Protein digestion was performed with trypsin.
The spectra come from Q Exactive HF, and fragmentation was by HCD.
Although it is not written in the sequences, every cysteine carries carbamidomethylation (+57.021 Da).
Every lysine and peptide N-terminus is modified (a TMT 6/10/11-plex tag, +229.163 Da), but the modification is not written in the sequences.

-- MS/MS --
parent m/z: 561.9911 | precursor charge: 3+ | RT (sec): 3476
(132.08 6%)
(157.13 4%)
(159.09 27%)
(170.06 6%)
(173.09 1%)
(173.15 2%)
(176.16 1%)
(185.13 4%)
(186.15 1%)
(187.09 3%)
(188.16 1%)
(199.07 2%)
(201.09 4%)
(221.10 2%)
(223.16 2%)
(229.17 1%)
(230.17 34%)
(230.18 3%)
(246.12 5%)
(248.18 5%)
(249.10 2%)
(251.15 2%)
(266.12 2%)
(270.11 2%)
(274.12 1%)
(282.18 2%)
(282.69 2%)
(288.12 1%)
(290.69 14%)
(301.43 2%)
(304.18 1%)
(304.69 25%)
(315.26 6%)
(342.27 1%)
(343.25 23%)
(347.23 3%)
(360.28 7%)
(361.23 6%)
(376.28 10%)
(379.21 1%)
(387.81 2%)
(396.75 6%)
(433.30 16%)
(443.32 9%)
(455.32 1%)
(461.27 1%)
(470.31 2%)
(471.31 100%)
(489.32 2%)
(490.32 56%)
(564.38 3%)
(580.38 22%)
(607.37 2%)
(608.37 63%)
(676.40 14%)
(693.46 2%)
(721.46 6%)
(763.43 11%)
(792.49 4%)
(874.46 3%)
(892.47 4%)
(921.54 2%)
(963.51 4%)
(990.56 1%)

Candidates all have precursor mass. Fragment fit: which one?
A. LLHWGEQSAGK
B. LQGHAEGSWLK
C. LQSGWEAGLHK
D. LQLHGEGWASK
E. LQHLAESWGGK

LQHLAESWGGK, candidate E.

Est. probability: 99%
Assigned peaks: 376.28 (y1), 433.30 (y2), 490.32 (y3), 676.40 (y4), 763.43 (y5), 892.47 (y6), 963.51 (y7), 343.25 (b1), 471.31 (b2), 608.37 (b3), 304.69 (b3 2+), 721.46 (b4), 361.23 (b4 2+), 792.49 (b5), 396.75 (b5 2+), 921.54 (b6), 461.27 (b6 2+), 874.46 (y6-H2O), 990.56 (b7-H2O), 315.26 (a1), 443.32 (a2), 580.38 (a3), 693.46 (a4), 157.13 (int(LA-CO)), 173.09 (int(AE-CO)), 185.13 (int(LA)), 201.09 (int(AE)), 223.16 (int(HL-CO)), 246.12 (int(SW-CO)), 251.15 (int(HL)), 266.12 (int(QH)), 270.11 (int(AES-H2O)), 274.12 (int(SW)), 288.12 (int(AES)), 379.21 (int(QHL)), 159.09 (imm(W)), 230.17 (tag ion)